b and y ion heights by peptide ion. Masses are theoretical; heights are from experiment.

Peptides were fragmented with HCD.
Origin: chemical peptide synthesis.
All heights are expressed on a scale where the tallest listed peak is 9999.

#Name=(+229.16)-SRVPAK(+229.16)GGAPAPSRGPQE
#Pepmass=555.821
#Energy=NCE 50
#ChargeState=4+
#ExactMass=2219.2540
mass	rel. int.	annotation
148.060	1400	y1
237.155	9101	b2^2
276.119	1000	y2
286.690	300	b3^2
317.202	1700	b1
335.216	600	b4^2
366.578	300	b6^3
370.734	400	b5^2
373.172	2700	y3
385.585	300	b7^3
385.693	600	y7^2
404.592	2900	b8^3
428.271	3601	b9^3
430.193	1600	y4
460.622	3200	b10^3
473.303	2199	b2
484.301	2600	b11^3
545.663	500	b13^3
572.372	500	b3
577.874	1200	b7^2
586.294	1000	y5
606.385	5497	b8^2
641.903	4099	b9^2
673.326	2800	y6
690.430	900	b10^2
725.948	1500	b11^2
740.462	1899	b5
770.379	9999	y7
824.952	300	y15^2
841.416	2700	y8
938.469	2700	y9
1123.549	700	y12
$$$$

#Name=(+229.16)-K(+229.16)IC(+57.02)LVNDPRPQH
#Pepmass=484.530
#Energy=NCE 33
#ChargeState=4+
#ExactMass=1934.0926
mass	rel. int.	annotation
156.077	2800	y1
294.218	200	b1^2
317.675	8998	y5^2
350.760	300	b2^2
381.188	600	y3
430.775	1100	b3^2
487.317	1200	b4^2
536.851	1000	b5^2
537.289	200	y4
587.428	100	b1
593.873	700	b6^2
634.342	300	y5
651.386	9999	b7^2
$$$$

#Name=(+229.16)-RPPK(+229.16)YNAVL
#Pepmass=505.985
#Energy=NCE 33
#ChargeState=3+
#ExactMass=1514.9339
mass	rel. int.	annotation
132.102	5200	y1
193.639	2400	b1^2
231.170	3200	y2
386.271	1999	b1
469.321	1200	b4^2
550.853	1600	b5^2
565.842	2800	y8^2
607.874	3999	b6^2
643.393	9999	b7^2
692.927	6000	b8^2
1130.677	1200	y8
$$$$

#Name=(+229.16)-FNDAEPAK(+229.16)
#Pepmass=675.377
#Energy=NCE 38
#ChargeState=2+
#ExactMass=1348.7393
mass	rel. int.	annotation
376.276	3601	y1
377.239	1899	b1
447.313	500	y2
491.282	1100	b2
544.366	9999	y3
606.308	7299	b3
673.408	1000	y4
677.346	2099	b4
744.445	3100	y5
806.388	5000	b5
859.472	600	y6
903.441	300	b6
973.515	1000	y7
974.478	800	b7
$$$$

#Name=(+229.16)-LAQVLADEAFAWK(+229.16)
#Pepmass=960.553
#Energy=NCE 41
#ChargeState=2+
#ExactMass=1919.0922
mass	rel. int.	annotation
343.254	5497	b1
376.276	4499	y1
414.291	5297	b2
542.350	9999	b3
562.355	3899	y2
633.392	2500	y3
641.418	5000	b4
754.502	2700	b5
780.461	1300	y4
825.540	1000	b6
851.498	900	y5
940.567	2600	b7
980.540	900	y6
1069.609	1700	b8
1095.567	500	y7
1140.646	1200	b9
1166.604	600	y8
1279.688	500	y9
1287.715	500	b10
1358.752	200	b11
1378.757	200	y10
1577.853	100	y12
$$$$